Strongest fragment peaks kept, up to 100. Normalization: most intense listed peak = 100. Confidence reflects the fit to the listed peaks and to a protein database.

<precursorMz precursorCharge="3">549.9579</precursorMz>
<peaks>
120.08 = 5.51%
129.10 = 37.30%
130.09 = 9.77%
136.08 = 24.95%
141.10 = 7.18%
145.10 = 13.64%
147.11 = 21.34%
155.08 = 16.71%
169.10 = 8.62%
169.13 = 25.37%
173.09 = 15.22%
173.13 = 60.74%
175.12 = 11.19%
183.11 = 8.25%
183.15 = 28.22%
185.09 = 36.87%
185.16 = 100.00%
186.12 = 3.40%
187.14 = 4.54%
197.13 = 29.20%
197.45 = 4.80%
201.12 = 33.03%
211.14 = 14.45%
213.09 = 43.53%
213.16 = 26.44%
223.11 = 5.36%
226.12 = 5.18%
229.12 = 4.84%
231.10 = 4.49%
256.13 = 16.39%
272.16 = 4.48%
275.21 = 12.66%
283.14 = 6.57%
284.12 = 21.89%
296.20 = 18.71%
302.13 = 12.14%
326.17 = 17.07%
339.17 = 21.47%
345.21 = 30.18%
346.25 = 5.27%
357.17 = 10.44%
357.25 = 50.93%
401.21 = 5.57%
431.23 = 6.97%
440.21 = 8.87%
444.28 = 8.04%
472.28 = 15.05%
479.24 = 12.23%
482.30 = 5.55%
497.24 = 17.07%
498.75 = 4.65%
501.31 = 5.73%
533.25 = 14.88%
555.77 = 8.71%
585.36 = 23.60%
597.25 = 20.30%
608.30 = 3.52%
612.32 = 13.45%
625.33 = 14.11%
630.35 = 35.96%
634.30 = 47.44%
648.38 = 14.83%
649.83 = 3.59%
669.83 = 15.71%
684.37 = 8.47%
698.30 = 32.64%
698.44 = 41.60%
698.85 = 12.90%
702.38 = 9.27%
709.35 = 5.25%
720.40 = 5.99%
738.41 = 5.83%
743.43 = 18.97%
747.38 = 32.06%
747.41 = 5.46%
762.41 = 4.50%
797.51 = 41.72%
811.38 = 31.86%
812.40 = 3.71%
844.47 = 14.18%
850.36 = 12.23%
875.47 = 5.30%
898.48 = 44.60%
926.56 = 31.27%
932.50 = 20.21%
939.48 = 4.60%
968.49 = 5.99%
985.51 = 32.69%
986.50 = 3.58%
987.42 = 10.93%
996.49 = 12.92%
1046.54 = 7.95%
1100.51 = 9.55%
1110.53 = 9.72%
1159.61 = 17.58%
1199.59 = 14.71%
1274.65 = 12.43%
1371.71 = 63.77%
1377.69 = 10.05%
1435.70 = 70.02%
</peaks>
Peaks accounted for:
175.12,y1+ +R
597.25,y5+
698.30,y6+ +T
811.38,y7+ +L
939.48,y8+ +K
996.49,y9+ +G
498.75,y9++
1110.53,y10+ +N
555.77,y10++
612.32,y11++ +L
669.83,y12++ +D
1435.70,y13+ +P
479.24,y13+++
213.16,b2+ +VI
533.25,y5-CH4SO+
634.30,y6-CH4SO+
747.38,y7-CH4SO+
875.47,y8-CH4SO+
932.50,y9-CH4SO+
1046.54,y10-CH4SO+
1274.65,y12-CH4SO+
1371.71,y13-CH4SO+
709.35,y13-H2O++
185.16,a2+
272.16,internal-LTG
326.17,internal-IPD
440.21,internal-PDLN
497.24,internal-PDLNG
625.33,internal-PDLNGK
Interpretation: VIPDLNGKLTGMSM(ox)R
Assignment confidence: 50%
Not ruled out: VIPDLNGKLTGM(ox)SMR (45%)
Taxon: Sordaria macrospora
Precursor neutral mass: 1646.852 Da
Further peaks fit a co-eluting peptide: ATEVLLDPIK, charge 2, m/z 549.82; its peaks: y1+ 147.11, b2+ 173.09, b3+ 302.13, y3+ 357.25, b4+ 401.21, y4+ 472.28, y5+ 585.36, y6+ 698.44, y7+ 797.51, y8+ 926.56

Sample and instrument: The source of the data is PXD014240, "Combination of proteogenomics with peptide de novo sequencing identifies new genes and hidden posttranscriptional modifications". The specimen is from Sordaria macrospora. Sample details: strain: R19027 (wild type); genotype: wild type; genome: PRJNA391581; material: mycelium; time: 7 days; medium: BMM liquid medium; method: trypsin digestion, pH 8. Protease used: trypsin.